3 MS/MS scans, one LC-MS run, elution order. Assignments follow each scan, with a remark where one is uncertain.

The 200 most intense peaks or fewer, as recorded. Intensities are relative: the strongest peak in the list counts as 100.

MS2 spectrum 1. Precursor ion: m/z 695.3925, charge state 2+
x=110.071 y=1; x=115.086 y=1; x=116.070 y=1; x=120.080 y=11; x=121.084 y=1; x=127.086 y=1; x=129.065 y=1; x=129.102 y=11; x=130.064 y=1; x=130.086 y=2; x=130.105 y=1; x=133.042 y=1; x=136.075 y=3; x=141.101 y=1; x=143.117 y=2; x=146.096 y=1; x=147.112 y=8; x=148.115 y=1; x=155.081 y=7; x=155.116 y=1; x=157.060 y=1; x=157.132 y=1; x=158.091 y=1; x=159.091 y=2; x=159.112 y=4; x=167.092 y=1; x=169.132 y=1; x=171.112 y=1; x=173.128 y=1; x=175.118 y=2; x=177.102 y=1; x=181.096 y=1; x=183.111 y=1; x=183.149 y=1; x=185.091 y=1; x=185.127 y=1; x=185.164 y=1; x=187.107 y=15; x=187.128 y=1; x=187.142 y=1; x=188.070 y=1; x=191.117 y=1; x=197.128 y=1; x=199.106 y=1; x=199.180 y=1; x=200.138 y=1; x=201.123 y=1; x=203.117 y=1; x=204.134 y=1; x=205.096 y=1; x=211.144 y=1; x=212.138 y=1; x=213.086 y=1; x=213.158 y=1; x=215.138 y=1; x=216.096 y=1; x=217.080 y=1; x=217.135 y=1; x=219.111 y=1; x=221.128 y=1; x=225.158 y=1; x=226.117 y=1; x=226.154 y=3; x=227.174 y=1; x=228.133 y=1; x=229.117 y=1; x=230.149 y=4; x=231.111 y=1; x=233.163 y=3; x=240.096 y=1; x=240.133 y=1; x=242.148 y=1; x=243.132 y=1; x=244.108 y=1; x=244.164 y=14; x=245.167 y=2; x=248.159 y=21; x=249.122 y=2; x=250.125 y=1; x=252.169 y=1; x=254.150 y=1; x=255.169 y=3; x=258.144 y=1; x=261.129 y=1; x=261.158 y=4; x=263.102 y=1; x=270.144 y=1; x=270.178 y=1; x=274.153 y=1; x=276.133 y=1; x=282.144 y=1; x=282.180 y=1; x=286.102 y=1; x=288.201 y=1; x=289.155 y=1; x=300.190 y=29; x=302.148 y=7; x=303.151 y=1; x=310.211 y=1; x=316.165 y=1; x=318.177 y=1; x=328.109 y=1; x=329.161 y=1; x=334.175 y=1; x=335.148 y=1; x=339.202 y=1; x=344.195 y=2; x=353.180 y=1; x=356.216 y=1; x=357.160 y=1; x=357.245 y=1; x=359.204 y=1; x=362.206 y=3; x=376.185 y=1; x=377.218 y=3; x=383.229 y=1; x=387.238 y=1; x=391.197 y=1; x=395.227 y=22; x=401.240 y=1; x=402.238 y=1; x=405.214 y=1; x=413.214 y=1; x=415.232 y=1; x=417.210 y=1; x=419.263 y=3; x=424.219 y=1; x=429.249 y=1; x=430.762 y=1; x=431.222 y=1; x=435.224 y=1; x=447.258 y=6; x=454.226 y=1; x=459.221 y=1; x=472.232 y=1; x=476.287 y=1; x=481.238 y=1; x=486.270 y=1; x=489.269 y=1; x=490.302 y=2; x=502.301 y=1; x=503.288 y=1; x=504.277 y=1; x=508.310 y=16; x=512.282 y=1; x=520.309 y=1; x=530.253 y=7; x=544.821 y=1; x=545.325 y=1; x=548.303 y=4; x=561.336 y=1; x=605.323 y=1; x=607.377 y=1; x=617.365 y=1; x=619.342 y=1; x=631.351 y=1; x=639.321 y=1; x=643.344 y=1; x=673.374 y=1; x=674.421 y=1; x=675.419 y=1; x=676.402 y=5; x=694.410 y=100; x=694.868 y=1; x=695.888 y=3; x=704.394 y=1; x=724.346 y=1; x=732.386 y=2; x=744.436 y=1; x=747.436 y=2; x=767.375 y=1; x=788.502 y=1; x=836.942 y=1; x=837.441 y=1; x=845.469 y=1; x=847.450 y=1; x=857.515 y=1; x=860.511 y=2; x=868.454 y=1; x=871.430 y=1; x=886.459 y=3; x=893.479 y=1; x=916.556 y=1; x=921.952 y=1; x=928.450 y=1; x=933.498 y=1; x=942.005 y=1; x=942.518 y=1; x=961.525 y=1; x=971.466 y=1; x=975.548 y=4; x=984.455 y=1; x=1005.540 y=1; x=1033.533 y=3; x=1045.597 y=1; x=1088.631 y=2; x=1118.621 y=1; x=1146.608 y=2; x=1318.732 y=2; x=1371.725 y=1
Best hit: [+26.0157]-AGFLDLKDFLPK (confidence 45%); alternatively another sequence or form (confidence 55%)
Peak annotations: 244.164 -> y2+, 120.080 -> immonium F, 129.102 -> y1-H2O+, 147.112 -> y1+, 155.081 -> b2+, 302.148 -> b3+, 530.253 -> b5+, 975.548 -> y8+, 226.154 -> y2-H2O+, 886.459 -> b8+, 377.218 -> b7-H2O++, 1033.533 -> b9+, 130.086 -> y1-NH3+, 747.436 -> y6+, 1088.631 -> y9+, 245.167 -> y2+ 13C, 1146.608 -> b10+, 860.511 -> y7+, 619.342 -> y5+, 376.185 -> internal FLD, 504.277 -> internal LKDF, 127.086 -> a2+, 274.153 -> a3+, 387.238 -> a4+, 121.084 -> immonium F 13C, 415.232 -> b4+, 435.224 -> b8-NH3++, 643.344 -> b6+, 357.245 -> y3+, 303.151 -> b3+ 13C, 130.105 -> y1-H2O+ 13C, 391.197 -> internal KDF, 1005.540 -> a9+, 1118.621 -> a10+, 318.177 -> internal GFL, 545.325 -> y9++ 13C, 544.821 -> y9++, 148.115 -> y1+ 13C, 430.762 -> y7++, 489.269 -> internal FLDL, 868.454 -> b8-H2O+

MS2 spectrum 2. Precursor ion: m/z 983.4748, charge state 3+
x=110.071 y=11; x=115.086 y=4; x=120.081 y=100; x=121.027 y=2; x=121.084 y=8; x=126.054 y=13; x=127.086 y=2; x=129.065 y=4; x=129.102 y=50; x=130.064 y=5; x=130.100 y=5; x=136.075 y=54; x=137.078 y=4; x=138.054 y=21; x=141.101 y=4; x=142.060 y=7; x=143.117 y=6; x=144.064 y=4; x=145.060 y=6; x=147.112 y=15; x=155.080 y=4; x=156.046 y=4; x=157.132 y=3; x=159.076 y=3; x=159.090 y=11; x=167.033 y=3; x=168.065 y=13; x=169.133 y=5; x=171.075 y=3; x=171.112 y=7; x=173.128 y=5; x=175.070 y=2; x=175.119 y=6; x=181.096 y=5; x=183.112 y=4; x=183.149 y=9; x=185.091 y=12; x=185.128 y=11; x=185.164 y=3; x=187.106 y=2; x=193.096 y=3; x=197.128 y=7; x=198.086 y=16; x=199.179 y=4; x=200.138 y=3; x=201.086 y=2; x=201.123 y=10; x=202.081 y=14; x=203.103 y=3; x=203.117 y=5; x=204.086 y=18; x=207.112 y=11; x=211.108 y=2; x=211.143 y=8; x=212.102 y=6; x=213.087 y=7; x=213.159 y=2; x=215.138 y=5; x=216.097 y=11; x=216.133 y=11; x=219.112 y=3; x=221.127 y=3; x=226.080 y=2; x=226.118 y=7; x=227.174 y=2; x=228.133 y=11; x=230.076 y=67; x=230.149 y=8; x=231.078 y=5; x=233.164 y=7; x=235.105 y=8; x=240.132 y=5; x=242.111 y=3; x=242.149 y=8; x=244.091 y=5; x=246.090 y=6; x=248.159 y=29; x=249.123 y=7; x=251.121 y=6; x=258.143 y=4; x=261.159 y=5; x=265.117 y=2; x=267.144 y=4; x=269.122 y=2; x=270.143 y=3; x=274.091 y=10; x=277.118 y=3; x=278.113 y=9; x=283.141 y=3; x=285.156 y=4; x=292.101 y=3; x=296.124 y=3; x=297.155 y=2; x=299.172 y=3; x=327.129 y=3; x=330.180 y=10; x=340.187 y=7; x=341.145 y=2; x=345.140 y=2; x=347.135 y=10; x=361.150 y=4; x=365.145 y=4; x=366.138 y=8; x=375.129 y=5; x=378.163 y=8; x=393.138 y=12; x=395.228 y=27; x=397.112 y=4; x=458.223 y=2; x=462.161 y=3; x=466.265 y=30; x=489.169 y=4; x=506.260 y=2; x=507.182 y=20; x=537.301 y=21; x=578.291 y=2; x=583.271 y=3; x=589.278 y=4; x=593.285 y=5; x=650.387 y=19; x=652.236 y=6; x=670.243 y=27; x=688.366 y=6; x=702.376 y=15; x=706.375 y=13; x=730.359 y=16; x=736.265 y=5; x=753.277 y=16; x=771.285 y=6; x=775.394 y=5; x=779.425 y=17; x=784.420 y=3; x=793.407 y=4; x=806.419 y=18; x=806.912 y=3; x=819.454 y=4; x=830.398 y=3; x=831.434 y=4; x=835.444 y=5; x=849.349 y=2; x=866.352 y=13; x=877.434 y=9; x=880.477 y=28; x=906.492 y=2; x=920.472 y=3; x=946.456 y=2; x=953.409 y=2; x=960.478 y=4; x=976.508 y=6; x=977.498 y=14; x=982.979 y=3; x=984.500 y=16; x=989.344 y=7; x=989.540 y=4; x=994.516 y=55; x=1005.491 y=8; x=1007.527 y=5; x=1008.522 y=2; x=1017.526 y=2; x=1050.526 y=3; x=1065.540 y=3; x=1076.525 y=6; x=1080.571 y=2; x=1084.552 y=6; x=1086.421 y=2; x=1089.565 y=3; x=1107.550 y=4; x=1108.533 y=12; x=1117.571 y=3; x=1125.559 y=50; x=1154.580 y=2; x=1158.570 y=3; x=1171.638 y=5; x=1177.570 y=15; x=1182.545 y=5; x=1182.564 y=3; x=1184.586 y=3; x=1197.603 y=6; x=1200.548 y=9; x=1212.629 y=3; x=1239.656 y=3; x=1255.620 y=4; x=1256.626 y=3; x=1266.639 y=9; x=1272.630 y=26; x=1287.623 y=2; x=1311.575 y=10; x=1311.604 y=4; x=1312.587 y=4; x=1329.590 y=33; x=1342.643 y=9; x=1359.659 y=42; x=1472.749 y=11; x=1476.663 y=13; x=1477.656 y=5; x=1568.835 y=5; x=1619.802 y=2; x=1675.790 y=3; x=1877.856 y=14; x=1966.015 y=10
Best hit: [+57.0215]-DGYNYTLSKTEFLSFMNTELAAFTK (confidence 70%); alternatively another sequence or form (confidence 30%)
Peak annotations: 120.081 -> immonium F, 230.076 -> b2+, 994.516 -> y9+, 136.075 -> immonium Y, 129.102 -> y1-H2O+, 1125.559 -> y10+, 1359.659 -> y12+, 1329.590 -> b11+, 466.265 -> y4+, 248.159 -> y2+, 880.477 -> y8+, 670.243 -> b5+, 395.228 -> y3+, 1272.630 -> y11+, 537.301 -> y5+, 507.182 -> b4+, 650.387 -> y6+, 779.425 -> y7+, 198.086 -> internal NT-H2O, 753.277 -> b6-H2O+, 147.112 -> y1+, 977.498 -> y9-NH3+, 202.081 -> a2+, 1476.663 -> b12+, 393.138 -> b3+, 1108.533 -> y10-NH3+, 216.133 -> internal SK, 185.128 -> internal LA, 207.112 -> internal SF-CO, 216.097 -> internal NT, 1472.749 -> y13+, 201.123 -> internal LS, 347.135 -> internal MNT, 1311.575 -> b11-H2O+, 1342.643 -> y12-NH3+, 278.113 -> internal YN, 1200.548 -> b10+, 230.149 -> y2-H2O+, 378.163 -> internal TEF, 121.084 -> immonium F 13C, 235.105 -> internal SF, 197.128 -> internal TL-H2O, 249.123 -> internal FT, 233.164 -> internal FL-CO, 976.508 -> y9-H2O+, 771.285 -> b6+, 145.060 -> a1+, 246.090 -> internal MN, 652.236 -> b5-H2O+, 375.129 -> b3-H2O+, 261.159 -> internal FL, 231.078 -> b2+ 13C, 1477.656 -> b12+ 13C, 173.128 -> internal LS-CO, 1182.545 -> b10-H2O+, 215.138 -> internal TL, 365.145 -> a3+, 1312.587 -> b11-H2O+ 13C, 1107.550 -> y10-H2O+, 183.112 -> internal LS-H2O, 489.169 -> b4-H2O+, 137.078 -> immonium Y 13C, 219.112 -> internal AF, 157.132 -> internal LA-CO, 221.127 -> internal FT-CO, 327.129 -> internal NTE-H2O, 277.118 -> internal EF, 1089.565 -> y19++, 458.223 -> internal NTEL, 265.117 -> internal YT, 506.260 -> internal KTEF, 1619.802 -> y14+, 345.140 -> internal NTE, 953.409 -> b8-H2O+

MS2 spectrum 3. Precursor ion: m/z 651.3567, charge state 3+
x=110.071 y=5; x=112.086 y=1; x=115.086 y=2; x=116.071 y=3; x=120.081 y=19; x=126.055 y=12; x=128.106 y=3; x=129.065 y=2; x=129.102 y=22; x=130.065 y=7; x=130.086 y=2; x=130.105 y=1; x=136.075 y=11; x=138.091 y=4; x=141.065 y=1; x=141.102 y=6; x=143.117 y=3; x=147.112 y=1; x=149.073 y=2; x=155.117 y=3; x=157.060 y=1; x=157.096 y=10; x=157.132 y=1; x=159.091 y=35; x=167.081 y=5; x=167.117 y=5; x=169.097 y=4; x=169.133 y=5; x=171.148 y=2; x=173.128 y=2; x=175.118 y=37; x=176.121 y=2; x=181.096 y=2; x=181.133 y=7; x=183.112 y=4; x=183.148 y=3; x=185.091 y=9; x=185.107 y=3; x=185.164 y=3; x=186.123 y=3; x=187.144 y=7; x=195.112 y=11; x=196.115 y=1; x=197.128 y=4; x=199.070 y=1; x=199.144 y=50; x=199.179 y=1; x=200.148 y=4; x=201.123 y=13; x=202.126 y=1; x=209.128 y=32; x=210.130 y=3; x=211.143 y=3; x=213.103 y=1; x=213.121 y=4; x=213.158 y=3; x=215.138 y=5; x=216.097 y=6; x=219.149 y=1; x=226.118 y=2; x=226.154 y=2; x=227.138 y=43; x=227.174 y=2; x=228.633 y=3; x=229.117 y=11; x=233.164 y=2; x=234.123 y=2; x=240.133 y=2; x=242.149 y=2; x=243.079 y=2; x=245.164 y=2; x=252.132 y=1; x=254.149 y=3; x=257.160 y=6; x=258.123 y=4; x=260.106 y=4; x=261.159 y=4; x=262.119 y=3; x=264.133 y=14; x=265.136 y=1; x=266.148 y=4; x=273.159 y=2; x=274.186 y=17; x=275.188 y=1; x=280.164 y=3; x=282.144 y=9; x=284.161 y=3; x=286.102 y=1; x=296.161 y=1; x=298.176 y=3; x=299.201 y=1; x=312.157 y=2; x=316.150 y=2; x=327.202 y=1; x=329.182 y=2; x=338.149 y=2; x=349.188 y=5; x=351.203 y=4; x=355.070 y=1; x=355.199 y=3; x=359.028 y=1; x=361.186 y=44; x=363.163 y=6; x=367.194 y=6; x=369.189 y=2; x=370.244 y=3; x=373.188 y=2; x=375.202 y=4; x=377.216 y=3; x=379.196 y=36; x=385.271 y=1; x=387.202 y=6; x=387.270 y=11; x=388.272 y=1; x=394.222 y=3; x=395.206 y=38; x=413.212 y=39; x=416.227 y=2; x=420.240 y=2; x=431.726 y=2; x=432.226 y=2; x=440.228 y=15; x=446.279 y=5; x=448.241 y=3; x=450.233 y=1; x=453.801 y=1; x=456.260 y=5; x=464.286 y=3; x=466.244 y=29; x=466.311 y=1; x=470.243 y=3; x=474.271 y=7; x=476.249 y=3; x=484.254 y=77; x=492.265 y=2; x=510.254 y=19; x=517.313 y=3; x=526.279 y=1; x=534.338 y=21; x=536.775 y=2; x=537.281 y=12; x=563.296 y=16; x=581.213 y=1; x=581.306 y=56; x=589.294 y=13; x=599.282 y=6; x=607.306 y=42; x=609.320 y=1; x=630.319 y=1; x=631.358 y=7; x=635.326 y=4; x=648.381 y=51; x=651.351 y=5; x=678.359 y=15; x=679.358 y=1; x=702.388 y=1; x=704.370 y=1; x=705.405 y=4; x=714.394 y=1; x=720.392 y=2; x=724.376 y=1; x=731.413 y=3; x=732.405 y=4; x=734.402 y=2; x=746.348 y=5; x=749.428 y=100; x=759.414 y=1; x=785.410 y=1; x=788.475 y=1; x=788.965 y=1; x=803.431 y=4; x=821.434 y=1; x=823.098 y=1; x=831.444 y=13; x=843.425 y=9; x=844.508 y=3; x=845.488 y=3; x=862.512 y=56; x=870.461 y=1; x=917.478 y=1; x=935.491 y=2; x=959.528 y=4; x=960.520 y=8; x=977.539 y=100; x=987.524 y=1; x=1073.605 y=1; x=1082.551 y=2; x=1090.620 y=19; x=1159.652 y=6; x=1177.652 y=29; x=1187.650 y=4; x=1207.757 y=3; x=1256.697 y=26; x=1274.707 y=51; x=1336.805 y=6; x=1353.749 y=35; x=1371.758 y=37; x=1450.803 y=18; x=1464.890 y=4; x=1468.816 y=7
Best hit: [+26.0157]-VTWAPPPSIDLTNFLVR (confidence 90%)
Modified residues: an acetaldehyde adduct on the N-terminus
Calculated mass: 1951.0567 Da
Bond coverage: 14 of 16
Protein match: Fibronectin (FN1, P02751)
Peak annotations: 977.539 -> y8+, 749.428 -> y6+, 484.254 -> b4+, 862.512 -> y7+, 581.306 -> b5+, 1274.707 -> y11+, 648.381 -> y5+, 199.144 -> a2+, 227.138 -> b2+, 607.306 -> internal PPPSID, 395.206 -> b3-H2O+, 1371.758 -> y12+, 175.118 -> y1+, 379.196 -> internal PPPS, 1353.749 -> y12-H2O+, 159.091 -> immonium W, 209.128 -> b2-H2O+, 466.244 -> b4-H2O+, 1177.652 -> y10+, 1256.697 -> y11-H2O+, 534.338 -> y4+, 1090.620 -> y9+, 120.081 -> immonium F, 510.254 -> internal PPSID, 1450.803 -> y13-H2O+, 274.186 -> y2+, 563.296 -> b5-H2O+, 678.359 -> b6+, 264.133 -> internal PPS-H2O, 201.123 -> internal SI, 229.117 -> internal ID, 195.112 -> internal PP, 387.270 -> y3+, 157.096 -> internal PS-CO, 282.144 -> internal PPS, 185.091 -> internal PS, 960.520 -> y8-NH3+, 631.358 -> y5-NH3+, 187.144 -> internal LT-CO, 474.271 -> internal NFLV, 1468.816 -> y13+, 363.163 -> internal TNF, 1159.652 -> y10-H2O+, 141.102 -> internal AP-CO, 216.097 -> internal TN, 257.160 -> y2-NH3+, 215.138 -> internal LT, 167.117 -> internal PP-CO, 167.081 -> internal PS-H2O, 456.260 -> a4+, 197.128 -> internal LT-H2O, 169.097 -> internal AP, 258.123 -> internal WA, 183.112 -> internal SI-H2O, 200.148 -> a2+ 13C, 375.202 -> internal NFL, 261.159 -> internal FL, 959.528 -> y8-H2O+, 732.405 -> y6-NH3+, 266.148 -> internal APP, 845.488 -> y7-NH3+, 517.313 -> y4-NH3+, 476.249 -> internal LTNF, 370.244 -> y3-NH3+, 731.413 -> y6-H2O+, 213.158 -> internal LV, 262.119 -> internal NF, 844.508 -> y7-H2O+, 280.164 -> internal PSI-H2O, 298.176 -> internal PSI, 210.130 -> b2-H2O+ 13C, 185.164 -> internal LV-CO, 234.123 -> internal NF-CO, 173.128 -> internal SI-CO, 233.164 -> internal FL-CO, 176.121 -> y1+ 13C, 316.150 -> internal SID, 329.182 -> internal LTN, 679.358 -> b6+ 13C, 202.126 -> internal SI 13C, 112.086 -> immonium R-NH3, 265.136 -> internal PPS-H2O 13C, 275.188 -> y2+ 13C, 196.115 -> internal PP 13C, 388.272 -> y3+ 13C, 1073.605 -> y9-NH3+

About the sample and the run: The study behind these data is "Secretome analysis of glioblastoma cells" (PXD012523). Derived from Homo sapiens. Experimental condition: strain: LN308 glioblastoma cell line; material: conditioned medium (secretome); medium: serum-free DMEM; extract: ethanol-precipitated proteins, tryptic digest. Proteins were proteolysed with trypsin. MS/MS acquired on Q Exactive.